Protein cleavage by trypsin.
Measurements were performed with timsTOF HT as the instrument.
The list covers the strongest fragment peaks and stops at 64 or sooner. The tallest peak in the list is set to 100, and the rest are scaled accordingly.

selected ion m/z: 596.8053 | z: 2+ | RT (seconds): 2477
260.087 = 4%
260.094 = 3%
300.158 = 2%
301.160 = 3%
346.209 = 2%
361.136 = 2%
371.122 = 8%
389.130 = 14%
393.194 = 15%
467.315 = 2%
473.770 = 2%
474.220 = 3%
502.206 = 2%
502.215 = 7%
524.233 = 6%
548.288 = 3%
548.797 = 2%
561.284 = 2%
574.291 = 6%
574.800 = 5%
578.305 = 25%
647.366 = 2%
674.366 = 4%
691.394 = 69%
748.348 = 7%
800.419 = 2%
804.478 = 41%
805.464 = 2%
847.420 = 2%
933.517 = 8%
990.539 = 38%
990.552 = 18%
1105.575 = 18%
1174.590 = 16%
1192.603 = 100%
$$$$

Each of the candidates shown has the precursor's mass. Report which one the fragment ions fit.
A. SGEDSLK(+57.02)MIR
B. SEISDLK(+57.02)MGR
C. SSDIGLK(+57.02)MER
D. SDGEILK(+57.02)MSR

Candidate D: SDGEILK(+57.02)MSR. b and y ions that find a matching peak: 3 for A, 2 for B, 1 for C and 11 for D.

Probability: 0.90
Fragment ions: 260.087 b3+ | 300.158 GEI internal | 361.136 a4+ | 371.122 b4-H2O+ | 389.130 b4+ | 393.194 y3+ | 474.220 a5+ | 502.215 b5+ | 561.284 y4-NH3+ | 578.305 y4+ | 674.366 y5-NH3+ | 691.394 y5+ | 800.419 b7+ | 804.478 y6+ | 933.517 y7+ | 990.539 y8+ | 1105.575 y9+ | 1192.603 parent+